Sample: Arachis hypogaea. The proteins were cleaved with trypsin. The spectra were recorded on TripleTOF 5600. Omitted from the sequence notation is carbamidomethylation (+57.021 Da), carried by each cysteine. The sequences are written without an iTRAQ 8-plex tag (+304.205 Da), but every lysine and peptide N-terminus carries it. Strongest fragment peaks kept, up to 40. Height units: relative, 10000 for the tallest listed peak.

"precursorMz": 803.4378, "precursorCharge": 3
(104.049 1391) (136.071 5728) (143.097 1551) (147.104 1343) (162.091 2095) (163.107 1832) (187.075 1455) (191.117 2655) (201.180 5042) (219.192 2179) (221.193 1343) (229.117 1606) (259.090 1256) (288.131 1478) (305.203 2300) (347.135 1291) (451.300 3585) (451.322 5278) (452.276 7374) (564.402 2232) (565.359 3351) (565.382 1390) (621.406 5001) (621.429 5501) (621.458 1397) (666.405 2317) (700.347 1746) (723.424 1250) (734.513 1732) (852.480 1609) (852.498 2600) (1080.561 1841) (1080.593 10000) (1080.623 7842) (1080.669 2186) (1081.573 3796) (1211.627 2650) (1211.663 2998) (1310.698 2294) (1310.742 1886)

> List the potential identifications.
FITGELDMVYNSLGLK, probability 0.99

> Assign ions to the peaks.
1080.593 is b7 | 1080.623 is y7-H2O | 452.276 is b1 | 621.429 is y3 | 451.322 is y1 | 565.359 is b2 | 1211.627 is b8 | 666.405 is b3 | 1310.698 is b9 | 564.402 is y2 | 1310.742 is y9-H2O | 734.513 is y4 | 852.480 is b5 | 229.117 is int LD | 723.424 is b4

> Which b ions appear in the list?
b1, b2, b3, b4, b5, b7, b8 and b9.

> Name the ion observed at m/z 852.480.
The ion b5 gives the peak at m/z 852.480; it corresponds to the first 5 residues (FITGE), charge 1+.

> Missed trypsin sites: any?
Missed sites: 0.

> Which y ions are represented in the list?
y1, y2, y3 and y4.